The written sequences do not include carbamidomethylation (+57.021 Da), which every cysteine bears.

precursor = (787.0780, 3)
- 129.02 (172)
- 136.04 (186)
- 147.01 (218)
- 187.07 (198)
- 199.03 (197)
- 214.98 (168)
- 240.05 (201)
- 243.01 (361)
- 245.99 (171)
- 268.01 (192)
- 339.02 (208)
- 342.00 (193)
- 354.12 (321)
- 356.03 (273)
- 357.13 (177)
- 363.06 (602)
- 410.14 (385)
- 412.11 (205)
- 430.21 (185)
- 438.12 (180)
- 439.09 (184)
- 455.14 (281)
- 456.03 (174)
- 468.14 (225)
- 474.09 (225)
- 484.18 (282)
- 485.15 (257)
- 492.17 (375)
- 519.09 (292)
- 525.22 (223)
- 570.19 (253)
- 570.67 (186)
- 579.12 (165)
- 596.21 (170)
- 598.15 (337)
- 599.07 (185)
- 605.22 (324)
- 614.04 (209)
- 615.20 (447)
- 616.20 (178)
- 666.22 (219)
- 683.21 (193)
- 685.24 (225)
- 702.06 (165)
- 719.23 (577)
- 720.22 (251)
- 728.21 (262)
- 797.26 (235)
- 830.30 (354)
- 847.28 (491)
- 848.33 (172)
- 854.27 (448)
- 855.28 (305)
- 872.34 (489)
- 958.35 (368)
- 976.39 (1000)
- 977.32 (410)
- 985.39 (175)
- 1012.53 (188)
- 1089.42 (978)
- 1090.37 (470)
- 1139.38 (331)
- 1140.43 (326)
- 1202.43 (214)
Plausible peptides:
1) IGANVCIGSLATILEQNLESEK	99%
Calculated monoisotopic mass: 2358.2101 Da | Precursor error: +0.9 ppm | Intensity explained: 60% | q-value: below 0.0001 | Source protein: Transferase hexapeptide repeat (Tery_3847, Q10XY5) | Observed mass: 2358.212 Da | Residues whose order the peaks leave open: I1-N4, G8-S9, A11-T12, S20-E21
Peak assignments:
* 976.39 = y8
* 1089.42 = y9
* 363.06 = y3
* 719.23 = y6
* 847.28 = y7
* 872.34 = b9
* 1090.37 = y9 M+1
* 854.27 = b9-18
* 615.20 = b6
* 977.32 = y8 M+1
* 492.17 = y4
* 958.35 = y8-18
* 830.30 = y7-17
* 598.15 = b6-17
* 605.22 = y5
* 855.28 = b9-18 M+1
* 455.14 = b5
* 356.03 = b4
* 728.21 = b7
* 570.19 = b12-18(2+)
* 720.22 = y6 M+1
* 474.09 = y4-18
* 147.01 = y1
* 1202.43 = y10
* 339.02 = b4-17
* 438.12 = b5-17
* 616.20 = b6 M+1
* 985.39 = b10
* 129.02 = y1-18
* 848.33 = y7 M+1
* 579.12 = b12(2+)

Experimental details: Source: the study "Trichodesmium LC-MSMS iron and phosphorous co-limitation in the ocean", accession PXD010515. Derived from Trichodesmium erythraeum IMS101. The sample: strain: IMS101. Peptides were generated by digestion with trypsin. Note that the instrument was Orbitrap Fusion. Fragments were measured at unit resolution, so match them within 0.5 m/z.